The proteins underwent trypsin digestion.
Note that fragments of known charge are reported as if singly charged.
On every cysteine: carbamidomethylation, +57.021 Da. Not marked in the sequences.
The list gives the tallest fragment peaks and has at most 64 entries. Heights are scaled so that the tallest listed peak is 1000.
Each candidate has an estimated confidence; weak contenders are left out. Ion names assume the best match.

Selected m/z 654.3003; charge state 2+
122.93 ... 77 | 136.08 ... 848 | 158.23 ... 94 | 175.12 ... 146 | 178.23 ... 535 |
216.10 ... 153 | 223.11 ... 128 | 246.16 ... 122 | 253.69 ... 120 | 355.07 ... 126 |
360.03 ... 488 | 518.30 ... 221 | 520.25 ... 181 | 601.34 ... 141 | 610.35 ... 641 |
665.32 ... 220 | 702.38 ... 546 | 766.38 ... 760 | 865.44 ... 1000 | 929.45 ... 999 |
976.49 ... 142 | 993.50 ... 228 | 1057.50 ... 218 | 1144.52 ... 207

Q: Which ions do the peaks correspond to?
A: y7-CH4SO 865.44, y7 929.45, imm Y 136.08, y6 766.38, y6-CH4SO 702.38, y8-CH4SO 993.50, y4 518.30, y5 665.32, y8 1057.50, y9 1144.52, y8-H2O++ 520.25, internal SQ 216.10, y1 175.12, a2 223.11

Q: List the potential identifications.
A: YSQYTM(ox)ETLR
Estimated confidence: 0.99

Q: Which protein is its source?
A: Alpha-actinin, sarcomeric (LOC118267392, A0A9R0EW27, Spodoptera frugiperda), residues 743 to 752; number of other genes with the same peptide: 2.

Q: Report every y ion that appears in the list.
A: y1, y4, y5, y6, y7, y8 and y9.

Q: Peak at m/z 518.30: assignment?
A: The signal at m/z 518.30 corresponds to y4, namely the last 4 residues (ETLR), charge 1+.